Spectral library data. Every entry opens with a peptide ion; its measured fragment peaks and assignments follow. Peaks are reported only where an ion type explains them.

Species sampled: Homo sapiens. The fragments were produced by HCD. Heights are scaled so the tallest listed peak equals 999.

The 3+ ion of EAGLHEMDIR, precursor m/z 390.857
102.055(119) = a1, 104.053(44) = M immonium, 110.072(368) = H immonium,
158.092(48) = y1-NH3, 173.092(60) = a2, 175.119(252) = y1,
183.077(197) = b2-H2O, 201.086(17) = b2, 201.124(187) = DI-CO internal,
223.155(17) = LH-CO internal, 229.118(29) = DI internal, 249.098(45) = HE-H2O internal,
251.151(74) = LH internal, 267.110(74) = HE internal, 271.176(42) = y2-NH3,
288.203(999) = y2, 308.171(96) = GLH internal, 347.843(14) = y9+++,
380.192(12) = LHE internal, 400.690(319) = y6++, 403.230(87) = y3,
437.213(66) = GLHE internal, 457.229(15) = y7++, 476.736(42) = y8-H2O++,
485.742(165) = y8++, 490.241(51) = b5-H2O, 513.176(142) = HEMD internal,
534.269(78) = y4, 619.280(75) = b6-H2O, 663.313(188) = y5,
800.370(69) = y6
ID confidence: confident, 99%